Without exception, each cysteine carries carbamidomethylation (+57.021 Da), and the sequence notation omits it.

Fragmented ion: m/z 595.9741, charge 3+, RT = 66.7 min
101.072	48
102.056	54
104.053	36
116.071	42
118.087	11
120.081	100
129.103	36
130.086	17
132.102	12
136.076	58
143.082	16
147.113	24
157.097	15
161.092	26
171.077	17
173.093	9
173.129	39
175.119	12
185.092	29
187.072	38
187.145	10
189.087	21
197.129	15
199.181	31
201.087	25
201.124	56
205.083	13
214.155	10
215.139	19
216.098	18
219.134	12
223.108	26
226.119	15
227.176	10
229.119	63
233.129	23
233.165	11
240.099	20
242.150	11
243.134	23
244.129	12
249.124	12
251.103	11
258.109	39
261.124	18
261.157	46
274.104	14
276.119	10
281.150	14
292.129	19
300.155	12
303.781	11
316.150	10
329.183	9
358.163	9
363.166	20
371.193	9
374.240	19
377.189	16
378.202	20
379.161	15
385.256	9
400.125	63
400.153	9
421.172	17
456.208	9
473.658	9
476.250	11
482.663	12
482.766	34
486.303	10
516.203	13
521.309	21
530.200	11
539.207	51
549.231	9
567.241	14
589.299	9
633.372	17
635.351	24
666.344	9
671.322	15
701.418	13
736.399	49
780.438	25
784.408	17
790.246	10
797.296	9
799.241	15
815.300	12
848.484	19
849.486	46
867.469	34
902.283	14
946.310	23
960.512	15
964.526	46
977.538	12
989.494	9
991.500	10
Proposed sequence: STSYQLEQLTNFINK
Confidence: 0.99
Elemental formula: C79H124N20O27
Monoisotopic mass: 1784.8945 Da
Precursor error: +3.4 ppm
Explained intensity: 37%
Protein match: glutamyl aminopeptidase (LOC116299877, A0A6P8I8R5)
Position in protein: 931-945
Measured neutral mass: 1784.900 Da
Termini: one end was not made by the enzyme
Peaks accounted for: imm F = 120.081; imm Y = 136.076; imm E = 102.056; y6 = 736.399; imm Q = 101.072; y2 = 261.157; y7 = 849.486; b3-18 = 258.109; y1-18 = 129.103; a2 = 161.092; y1 = 147.113; y5 = 635.351; b2 = 189.087; y4 = 521.309; internal TNF = 363.166; y3 = 374.240; b4-18 = 421.172; b2-18 = 171.077; y1-17 = 130.086; y8-17 = 960.512; internal SYQ = 379.161; b5 = 567.241; y8 = 977.538; y2-17 = 244.129; internal LTNF = 476.250; b3 = 276.119; internal LTN = 329.183; internal QLE = 371.193; b5-18 = 549.231

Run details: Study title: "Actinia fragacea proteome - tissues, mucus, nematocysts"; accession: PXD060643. Organism of origin: Actinia fragacea. SDT lysis with sonication (tissues homogenised), FASP with trypsin digestion, C18 desalting; nano-LC-MS/MS on PepMap C18 column, Q Exactive HF, positive mode, data-dependent top-15 acquisition. Experimental condition: extract: SDT buffer protein extract, trypsin digest. The peptides result from digestion with trypsin. Tandem mass spectra were obtained on Q Exactive HF by means of HCD fragmentation.